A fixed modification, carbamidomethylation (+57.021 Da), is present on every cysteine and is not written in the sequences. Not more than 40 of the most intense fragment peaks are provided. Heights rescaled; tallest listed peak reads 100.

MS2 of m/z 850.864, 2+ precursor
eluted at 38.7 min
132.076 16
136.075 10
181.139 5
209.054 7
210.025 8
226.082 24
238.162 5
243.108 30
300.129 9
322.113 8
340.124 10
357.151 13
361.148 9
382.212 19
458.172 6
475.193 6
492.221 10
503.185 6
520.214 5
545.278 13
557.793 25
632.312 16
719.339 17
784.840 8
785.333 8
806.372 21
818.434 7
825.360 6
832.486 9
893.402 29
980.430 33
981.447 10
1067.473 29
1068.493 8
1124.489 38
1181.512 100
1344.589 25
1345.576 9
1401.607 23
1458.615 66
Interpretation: NQGGYGGSSSSSSYGSGR[Label:13C(6)]
Confidence: very high, 99%
PTMs: a heavy SILAC label on R18
Chemical formula: C60[13C]6H99N23O30
Calculated mass: 1699.7129 Da
Intensity explained: 81%
Bonds covered: 15 of 17
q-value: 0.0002
Neutral mass: 1699.713 Da
Stretches of unproven order: N1-Q2, G15-S16
Fragment assignments: 1181.512 -> y13, 1458.615 -> y16, 1124.489 -> y12, 980.430 -> y10, 243.108 -> b2, 1067.473 -> y11, 893.402 -> y9, 1344.589 -> y14, 226.082 -> b2-NH3, 1401.607 -> y15, 806.372 -> y8, 382.212 -> y4, 719.339 -> y7, 632.312 -> y6, 545.278 -> y5, 357.151 -> b4, 136.075 -> imm. Y, 340.124 -> b4-NH3, 492.221 -> a5, 300.129 -> b3, 785.333 -> y17-NH3++, 784.840 -> y17-H2O++, 503.185 -> b5-NH3, 181.139 -> y1, 520.214 -> b5, 238.162 -> y2

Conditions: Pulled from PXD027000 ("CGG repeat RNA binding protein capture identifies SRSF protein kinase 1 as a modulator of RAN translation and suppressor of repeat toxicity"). This sample is of Homo sapiens origin. Triplex SILAC HEK293T, PP7-tagged RNA baits captured with PCP-3xFLAG on M2 FLAG beads; on-bead DTT reduction and trypsin digestion; 50 cm PepMap C18 nano-LC, 180 min gradient; Orbitrap Fusion. Sample conditions: strain: HEK293T; material: cells; extract: FLAG pull-down of PP7-tagged RNA. The digest was prepared with trypsin. MS/MS on Orbitrap Fusion, fragmentation by HCD.